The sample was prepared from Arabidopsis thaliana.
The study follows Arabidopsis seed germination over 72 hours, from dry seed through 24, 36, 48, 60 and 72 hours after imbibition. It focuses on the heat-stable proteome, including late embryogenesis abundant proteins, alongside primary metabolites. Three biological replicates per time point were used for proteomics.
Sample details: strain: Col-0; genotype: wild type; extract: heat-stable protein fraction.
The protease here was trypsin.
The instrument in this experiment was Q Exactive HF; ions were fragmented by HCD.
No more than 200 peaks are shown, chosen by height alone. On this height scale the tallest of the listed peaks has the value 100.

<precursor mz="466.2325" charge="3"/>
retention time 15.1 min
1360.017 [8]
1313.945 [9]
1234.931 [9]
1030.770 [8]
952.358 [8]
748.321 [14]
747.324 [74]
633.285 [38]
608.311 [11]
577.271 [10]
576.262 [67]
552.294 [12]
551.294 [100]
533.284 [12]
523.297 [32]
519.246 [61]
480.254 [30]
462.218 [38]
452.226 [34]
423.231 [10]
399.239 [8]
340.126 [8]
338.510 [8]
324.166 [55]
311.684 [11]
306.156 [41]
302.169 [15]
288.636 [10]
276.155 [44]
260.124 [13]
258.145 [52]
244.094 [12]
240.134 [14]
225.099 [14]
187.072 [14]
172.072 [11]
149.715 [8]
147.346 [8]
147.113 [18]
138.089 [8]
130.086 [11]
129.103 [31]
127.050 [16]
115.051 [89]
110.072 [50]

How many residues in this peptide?
Number of residues: 16.

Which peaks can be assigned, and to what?
147.113 -> y1, 276.155 -> y2, 462.218 -> y4, 519.246 -> y5, 260.124 -> y5++, 576.262 -> y6, 288.636 -> y6++, 633.285 -> y7, 747.324 -> y9, 324.166 -> b3, 423.231 -> b4, 480.254 -> b5, 551.294 -> b6, 129.103 -> y1-H2O, 130.086 -> y1-NH3, 258.145 -> y2-H2O, 306.156 -> b3-H2O, 533.284 -> b6-H2O, 523.297 -> a6, 115.051 -> internal GG, 172.072 -> internal GGG, 187.072 -> internal GE, 225.099 -> internal SH, 244.094 -> internal GGE, 110.072 -> imm H, 552.294 -> b6 13C, 577.271 -> y6 13C, 748.321 -> y9 13C

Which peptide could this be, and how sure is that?
- VSHVGAVGGGGGGEEK (prob. 0.99)

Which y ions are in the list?
y1, y2, y4, y5, y6, y7 and y9.

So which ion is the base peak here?
The peak at m/z 551.294 belongs to b6, i.e. the first 6 residues (VSHVGA), charge 1+.